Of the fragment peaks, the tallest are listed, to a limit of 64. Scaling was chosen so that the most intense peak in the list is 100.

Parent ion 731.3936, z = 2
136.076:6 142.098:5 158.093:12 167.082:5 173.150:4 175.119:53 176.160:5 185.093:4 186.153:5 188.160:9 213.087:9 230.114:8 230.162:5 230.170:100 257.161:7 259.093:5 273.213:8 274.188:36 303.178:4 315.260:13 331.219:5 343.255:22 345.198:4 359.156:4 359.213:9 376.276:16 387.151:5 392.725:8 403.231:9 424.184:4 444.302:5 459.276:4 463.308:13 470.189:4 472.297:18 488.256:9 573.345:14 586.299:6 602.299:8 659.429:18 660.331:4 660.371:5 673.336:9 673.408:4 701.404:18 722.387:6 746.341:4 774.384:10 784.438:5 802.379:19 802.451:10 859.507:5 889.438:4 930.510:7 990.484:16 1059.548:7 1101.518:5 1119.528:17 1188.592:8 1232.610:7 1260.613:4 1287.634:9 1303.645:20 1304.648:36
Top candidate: [+229.1629]-IETQTQEEVR
Assignment confidence: 0.99
Also possible: none
Precursor mass error: +3.6 ppm
Share of listed intensity explained: 58%
Backbone bonds with an ion: 9 of 9
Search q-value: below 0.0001
Protein match: Secretogranin-2 (Scg2, Q03517)
Stretches of unproven order: none
Matched peaks: 230.170 whole tag, 175.119 y1, 274.188 y2, 343.255 b1, 472.297 b2, 701.404 b4, 1119.528 y9, 990.484 y8, 573.345 b3, 315.260 a1, 158.093 y1-NH3, 802.451 b5, 403.231 y3, 1188.592 b8, 230.114 internal-TQ, 930.510 b6, 257.161 y2-NH3, 1059.548 b7, 722.387 precursor-H2O^2, 259.093 internal-EE, 444.302 a2, 784.438 b5-H2O, 387.151 internal-QEE, 1101.518 y9-H2O, 889.438 y7, 359.156 internal-ETQ, 673.408 a4, 660.331 y5
Another precursor seems to contribute: [+229.1629]-EENAEPVSK[+229.1629], charge 2, m/z 730.91; its peaks: 376.276 y1, 463.308 y2, 488.256 b2, 602.299 b3, 659.429 y4, 673.336 b4, 802.379 b5, 859.507 y6

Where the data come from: Sample: Mus musculus. Peptides were generated by digestion with trypsin. MS/MS acquired on Orbitrap Fusion Lumos.